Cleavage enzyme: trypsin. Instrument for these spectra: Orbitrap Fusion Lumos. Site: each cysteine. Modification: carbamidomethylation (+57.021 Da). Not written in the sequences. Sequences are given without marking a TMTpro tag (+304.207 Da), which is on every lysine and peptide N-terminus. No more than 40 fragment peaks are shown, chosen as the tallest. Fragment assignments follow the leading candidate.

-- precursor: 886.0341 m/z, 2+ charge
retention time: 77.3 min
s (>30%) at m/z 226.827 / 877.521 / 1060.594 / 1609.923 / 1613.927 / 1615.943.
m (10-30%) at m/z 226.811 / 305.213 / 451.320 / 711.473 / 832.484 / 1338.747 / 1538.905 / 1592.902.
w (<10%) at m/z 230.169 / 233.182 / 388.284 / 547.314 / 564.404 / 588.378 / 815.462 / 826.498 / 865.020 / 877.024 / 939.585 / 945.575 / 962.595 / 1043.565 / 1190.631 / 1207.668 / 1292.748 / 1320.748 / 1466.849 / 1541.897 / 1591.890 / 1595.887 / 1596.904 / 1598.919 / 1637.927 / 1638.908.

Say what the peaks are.
tag ion (305.213), y1 (451.320), y2 (564.404), y3 (711.473), b4-NH3 (815.462), y4 (826.498), b4 (832.484), precursor-H2O^2 (877.024), precursor-NH3^2 (877.521), y5 (939.585), b5 (945.575), b6-NH3 (1043.565), b6 (1060.594), b7-NH3 (1190.631), b7 (1207.668), a8 (1292.748), b8 (1320.748)

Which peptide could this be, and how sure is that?
LREELDFLK
Est. probability: 0.99

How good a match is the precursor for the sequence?
The theoretical value, m/z 886.0341, yields a relative error of 0.0 ppm.

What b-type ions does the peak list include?
b4, b5, b6, b7 and b8.